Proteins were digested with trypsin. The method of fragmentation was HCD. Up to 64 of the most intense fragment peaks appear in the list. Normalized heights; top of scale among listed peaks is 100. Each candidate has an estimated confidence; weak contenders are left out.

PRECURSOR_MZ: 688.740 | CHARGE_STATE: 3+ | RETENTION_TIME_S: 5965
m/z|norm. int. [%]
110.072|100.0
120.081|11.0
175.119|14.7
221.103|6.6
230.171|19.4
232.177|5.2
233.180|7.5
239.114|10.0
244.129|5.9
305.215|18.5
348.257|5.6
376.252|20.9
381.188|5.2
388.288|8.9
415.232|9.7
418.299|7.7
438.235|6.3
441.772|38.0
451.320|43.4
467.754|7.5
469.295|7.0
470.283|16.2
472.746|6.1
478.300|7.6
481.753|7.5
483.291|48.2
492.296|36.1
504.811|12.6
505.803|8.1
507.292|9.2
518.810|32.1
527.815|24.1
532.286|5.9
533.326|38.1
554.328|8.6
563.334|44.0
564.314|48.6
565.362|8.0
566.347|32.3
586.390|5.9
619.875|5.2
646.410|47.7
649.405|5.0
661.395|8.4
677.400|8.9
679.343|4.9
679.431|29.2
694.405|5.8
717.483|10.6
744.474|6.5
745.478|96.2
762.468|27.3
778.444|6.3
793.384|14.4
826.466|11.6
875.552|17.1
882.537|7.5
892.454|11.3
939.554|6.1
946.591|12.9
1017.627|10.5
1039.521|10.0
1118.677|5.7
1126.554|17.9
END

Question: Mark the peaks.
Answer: immonium H = 110.072; internal-HT-H2O = 221.103; internal-HT = 239.114; internal-TAA = 244.129; intact tag = 305.215; internal-HTAA = 381.188; b1 = 418.299; b5^2+ = 441.772; y1 = 451.320; y5^2+ = 470.283; b6-H2O^2+ = 483.291; b6^2+ = 492.296; y6^2+ = 505.803; b7-H2O^2+ = 518.810; b7^2+ = 527.815; b2 = 533.326; b8-H2O^2+ = 554.328; b8^2+ = 563.334; y2 = 566.347; b9^2+ = 619.875; b3 = 646.410; y3 = 679.431; a4 = 717.483; b4 = 745.478; y4-CH4SO = 762.468; y4 = 826.466; y5-CH4SO = 875.552; b5 = 882.537; y5 = 939.554; y6-CH4SO = 946.591; y7-CH4SO = 1017.627; y8-CH4SO = 1118.677

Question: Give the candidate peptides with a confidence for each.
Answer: [TMTpro]-LDLVHTAALM[Oxidation]LDK[TMTpro] (99%)

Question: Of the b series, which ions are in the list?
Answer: b1, b2, b3, b4, b5, b6, b7, b8 and b9.